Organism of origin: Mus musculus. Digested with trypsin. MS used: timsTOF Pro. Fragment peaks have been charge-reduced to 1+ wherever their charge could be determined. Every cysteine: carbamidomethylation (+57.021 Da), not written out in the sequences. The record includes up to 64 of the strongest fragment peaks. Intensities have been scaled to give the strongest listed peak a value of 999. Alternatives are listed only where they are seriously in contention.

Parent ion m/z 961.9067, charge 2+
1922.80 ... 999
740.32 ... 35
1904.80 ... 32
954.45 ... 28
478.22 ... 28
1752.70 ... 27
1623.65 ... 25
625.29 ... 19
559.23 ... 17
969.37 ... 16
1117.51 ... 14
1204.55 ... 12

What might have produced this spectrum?
#1 GLEDGSCSYK(+86.04)DFSESR (0.90)

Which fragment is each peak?
478.22 → y4
559.23 → b6
625.29 → y5
740.32 → y6
954.45 → y7
969.37 → b9
1117.51 → y8
1204.55 → y9
1623.65 → y13
1752.70 → y14
1922.80 → p

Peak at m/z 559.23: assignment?
m/z 559.23 is due to b6, that is, the first 6 residues (GLEDGS), charge 1+.

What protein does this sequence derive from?
Heterogeneous nuclear ribonucleoprotein L (Hnrnpl, Q8R081), residues 463 to 478.

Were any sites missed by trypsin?
It has none.